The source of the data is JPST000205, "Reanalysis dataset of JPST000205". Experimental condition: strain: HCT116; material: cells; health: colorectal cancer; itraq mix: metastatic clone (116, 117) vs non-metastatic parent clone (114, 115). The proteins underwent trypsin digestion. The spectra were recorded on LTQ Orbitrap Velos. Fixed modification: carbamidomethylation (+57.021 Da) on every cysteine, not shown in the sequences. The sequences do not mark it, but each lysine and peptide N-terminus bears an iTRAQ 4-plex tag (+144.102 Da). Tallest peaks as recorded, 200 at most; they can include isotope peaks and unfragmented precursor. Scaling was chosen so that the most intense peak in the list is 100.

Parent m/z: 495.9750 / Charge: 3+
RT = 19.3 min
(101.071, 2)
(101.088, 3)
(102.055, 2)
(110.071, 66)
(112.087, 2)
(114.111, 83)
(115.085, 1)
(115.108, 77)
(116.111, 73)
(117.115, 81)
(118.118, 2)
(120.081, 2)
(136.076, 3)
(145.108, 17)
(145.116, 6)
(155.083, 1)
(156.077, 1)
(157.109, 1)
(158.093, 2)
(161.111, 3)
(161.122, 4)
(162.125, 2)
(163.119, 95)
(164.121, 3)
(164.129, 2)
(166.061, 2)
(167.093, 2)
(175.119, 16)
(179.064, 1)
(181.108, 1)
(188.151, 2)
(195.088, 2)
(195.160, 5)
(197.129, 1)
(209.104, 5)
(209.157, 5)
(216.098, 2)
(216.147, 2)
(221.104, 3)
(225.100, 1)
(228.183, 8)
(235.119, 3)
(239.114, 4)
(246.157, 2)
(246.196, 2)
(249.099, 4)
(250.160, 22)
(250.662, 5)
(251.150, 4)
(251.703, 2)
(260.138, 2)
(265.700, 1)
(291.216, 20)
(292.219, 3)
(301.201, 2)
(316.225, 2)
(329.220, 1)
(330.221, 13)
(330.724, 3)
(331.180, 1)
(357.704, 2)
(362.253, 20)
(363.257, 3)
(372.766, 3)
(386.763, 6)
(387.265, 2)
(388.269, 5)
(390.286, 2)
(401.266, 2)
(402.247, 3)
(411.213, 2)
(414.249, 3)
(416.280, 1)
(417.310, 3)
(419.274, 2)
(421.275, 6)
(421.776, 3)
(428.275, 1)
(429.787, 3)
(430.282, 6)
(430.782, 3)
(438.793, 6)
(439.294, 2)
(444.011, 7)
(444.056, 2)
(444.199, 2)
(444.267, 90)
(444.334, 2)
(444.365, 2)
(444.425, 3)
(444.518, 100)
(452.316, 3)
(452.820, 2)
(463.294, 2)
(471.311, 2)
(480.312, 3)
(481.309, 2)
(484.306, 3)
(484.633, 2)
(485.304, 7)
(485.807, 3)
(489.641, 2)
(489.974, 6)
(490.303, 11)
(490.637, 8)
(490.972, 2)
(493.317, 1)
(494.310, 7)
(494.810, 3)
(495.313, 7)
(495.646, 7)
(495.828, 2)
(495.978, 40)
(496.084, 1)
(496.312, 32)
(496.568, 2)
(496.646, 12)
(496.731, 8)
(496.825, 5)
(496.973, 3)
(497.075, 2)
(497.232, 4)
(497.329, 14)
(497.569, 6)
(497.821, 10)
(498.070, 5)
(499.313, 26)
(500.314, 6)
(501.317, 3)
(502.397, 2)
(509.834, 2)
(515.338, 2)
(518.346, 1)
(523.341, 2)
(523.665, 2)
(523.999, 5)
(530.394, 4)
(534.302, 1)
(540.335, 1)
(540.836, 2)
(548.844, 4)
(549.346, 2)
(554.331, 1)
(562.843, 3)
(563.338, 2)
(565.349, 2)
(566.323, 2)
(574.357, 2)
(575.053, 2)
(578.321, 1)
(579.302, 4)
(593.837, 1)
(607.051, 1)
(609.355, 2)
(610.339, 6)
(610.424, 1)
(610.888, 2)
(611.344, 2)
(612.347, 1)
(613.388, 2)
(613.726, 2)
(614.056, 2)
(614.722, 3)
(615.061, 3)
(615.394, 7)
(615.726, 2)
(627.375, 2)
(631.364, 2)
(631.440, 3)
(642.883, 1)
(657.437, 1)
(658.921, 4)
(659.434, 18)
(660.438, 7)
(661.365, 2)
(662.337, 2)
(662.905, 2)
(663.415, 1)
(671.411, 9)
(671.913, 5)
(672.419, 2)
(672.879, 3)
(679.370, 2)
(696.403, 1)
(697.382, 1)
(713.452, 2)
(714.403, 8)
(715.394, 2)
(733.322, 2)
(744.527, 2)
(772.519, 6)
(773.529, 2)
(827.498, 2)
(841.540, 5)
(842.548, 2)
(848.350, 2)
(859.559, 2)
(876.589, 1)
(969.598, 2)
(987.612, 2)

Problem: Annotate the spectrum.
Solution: 291.216 y1, 362.253 y2, 499.313 y3, 250.160 y3(2+), 627.375 y4, 714.403 y5, 357.704 y5(2+), 414.249 y6(2+), 417.310 b1, 209.157 b1(2+), 530.394 b2, 265.700 b2(2+), 659.434 b3, 330.221 b3(2+), 772.519 b4, 386.763 b4(2+), 859.559 b5, 430.282 b5(2+), 987.612 b6, 494.310 b6(2+), 562.843 b7(2+), 610.339 y4-NH3, 697.382 y5-NH3, 841.540 b5-H2O, 421.275 b5-H2O(2+), 969.598 b6-H2O, 485.304 b6-H2O(2+), 554.331 b7-NH3(2+), 502.397 a2, 631.440 a3, 744.527 a4, 489.974 prec-H2O(3+), 490.303 prec-NH3(3+), 495.978 prec(3+), 101.071 imm Q, 102.055 imm E, 110.071 imm H, 114.111 reporter, 115.108 reporter, 116.111 reporter, 117.115 reporter, 118.118 reporter+i, 250.662 y3(2+)+i, 292.219 y1+i, 330.724 b3(2+)+i, 363.257 y2+i, 387.265 b4(2+)+i, 421.776 b5-H2O(2+)+i, 430.782 b5(2+)+i, 485.807 b6-H2O(2+)+i, 490.637 prec-NH3(3+)+i, 490.972 prec-NH3(3+)+2i, 494.810 b6(2+)+i, 496.312 prec(3+)+i, 496.646 prec(3+)+2i, 500.314 y3+i, 501.317 y3+2i, 611.344 y4-NH3+i, 612.347 y4-NH3+2i, 660.438 b3+i, 773.529 b4+i, 842.548 b5-H2O+i

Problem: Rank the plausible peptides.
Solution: KIEISQHAK [99%]

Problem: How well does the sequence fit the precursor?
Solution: Error in ppm: -0.6 (calculated m/z 495.9753).